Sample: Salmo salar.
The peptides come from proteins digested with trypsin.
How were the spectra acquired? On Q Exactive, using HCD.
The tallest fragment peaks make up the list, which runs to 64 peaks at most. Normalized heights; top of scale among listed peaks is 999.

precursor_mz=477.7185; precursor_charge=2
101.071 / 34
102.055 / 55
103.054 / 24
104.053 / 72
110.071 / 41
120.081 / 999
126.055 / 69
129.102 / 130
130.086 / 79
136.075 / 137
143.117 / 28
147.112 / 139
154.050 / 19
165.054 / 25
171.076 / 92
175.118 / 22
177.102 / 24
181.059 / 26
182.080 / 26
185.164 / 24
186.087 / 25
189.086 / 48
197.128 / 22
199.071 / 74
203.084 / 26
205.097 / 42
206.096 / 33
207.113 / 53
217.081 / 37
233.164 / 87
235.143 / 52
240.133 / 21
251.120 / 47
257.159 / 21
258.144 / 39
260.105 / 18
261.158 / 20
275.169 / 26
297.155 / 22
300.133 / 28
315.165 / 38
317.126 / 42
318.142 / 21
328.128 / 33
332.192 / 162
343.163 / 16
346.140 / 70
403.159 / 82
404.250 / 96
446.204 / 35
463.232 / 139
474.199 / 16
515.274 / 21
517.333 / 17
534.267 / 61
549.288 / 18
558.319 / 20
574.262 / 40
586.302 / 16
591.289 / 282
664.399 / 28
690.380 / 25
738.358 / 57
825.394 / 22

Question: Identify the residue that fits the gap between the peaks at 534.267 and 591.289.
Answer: gap=57.022; residue=glycine (G); residue mass=57.021

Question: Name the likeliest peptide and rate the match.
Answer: ESFGAMGQK
Reliability: confident, 99%
Also possible: n/a

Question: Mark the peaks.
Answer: 120.081 -> imm(F), 591.289 -> y6, 332.192 -> y3, 147.112 -> y1, 463.232 -> y4, 129.102 -> y1-H2O, 403.159 -> b4-H2O, 130.086 -> y1-NH3, 199.071 -> b2-H2O, 104.053 -> imm(M), 346.140 -> b3-H2O, 534.267 -> y5, 738.358 -> y7, 102.055 -> a1, 189.086 -> a2, 317.126 -> int(MGQ), 205.097 -> int(FG), 574.262 -> y6-NH3, 258.144 -> y2-NH3, 315.165 -> y3-NH3, 217.081 -> b2, 446.204 -> y4-NH3, 101.071 -> imm(Q), 203.084 -> int(AM), 275.169 -> y2, 186.087 -> int(GQ), 177.102 -> int(FG-CO), 825.394 -> y8, 257.159 -> y2-H2O, 260.105 -> int(GAM), 474.199 -> b5-H2O

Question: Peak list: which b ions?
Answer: b2.